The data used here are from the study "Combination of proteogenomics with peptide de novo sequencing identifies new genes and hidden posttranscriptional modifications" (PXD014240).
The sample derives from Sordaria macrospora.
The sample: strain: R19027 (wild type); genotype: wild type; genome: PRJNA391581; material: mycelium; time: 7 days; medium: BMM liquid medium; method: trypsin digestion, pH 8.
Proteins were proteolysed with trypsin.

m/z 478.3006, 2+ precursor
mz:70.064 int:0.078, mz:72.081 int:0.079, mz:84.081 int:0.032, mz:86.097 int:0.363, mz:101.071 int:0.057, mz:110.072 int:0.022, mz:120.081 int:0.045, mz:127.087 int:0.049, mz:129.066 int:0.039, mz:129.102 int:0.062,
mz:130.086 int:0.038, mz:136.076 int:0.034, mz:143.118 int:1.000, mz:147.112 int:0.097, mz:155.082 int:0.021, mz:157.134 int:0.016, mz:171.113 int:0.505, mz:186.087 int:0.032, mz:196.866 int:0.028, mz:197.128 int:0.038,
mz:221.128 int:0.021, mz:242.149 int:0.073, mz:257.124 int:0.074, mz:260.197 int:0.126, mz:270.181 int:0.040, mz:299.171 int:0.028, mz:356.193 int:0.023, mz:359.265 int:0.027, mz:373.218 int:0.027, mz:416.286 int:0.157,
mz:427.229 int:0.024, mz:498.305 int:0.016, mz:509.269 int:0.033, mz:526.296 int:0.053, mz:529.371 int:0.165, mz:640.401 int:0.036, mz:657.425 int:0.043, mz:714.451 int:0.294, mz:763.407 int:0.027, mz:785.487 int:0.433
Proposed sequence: GLAGQIGVLK
Conf.: 99%
Modified residues: none
Theoretical neutral mass: 954.5862 Da
Mass error: +0.5 ppm
Explained intensity: 88%
Bonds covered: 8 of 9
Precursor neutral mass: 954.587 Da
Stretches of unproven order: G1-L2
Annotation: imm(V) (72.08), imm(K-NH3) (84.08), imm(L/I) (86.10), imm(Q) (101.07), int. AG (129.07), y1-H2O (129.10), y1-NH3 (130.09), a2 (143.12), y1 (147.11), b2 (171.11), int. GQ (186.09), b3 (242.15), int. AGQ (257.12), y2 (260.20), int. IGV (270.18), b4 (299.17), int. GQIG (356.19), y3 (359.27), y4 (416.29), b5 (427.23), y5 (529.37), y6-NH3 (640.40), y6 (657.43), y7 (714.45), y8 (785.49)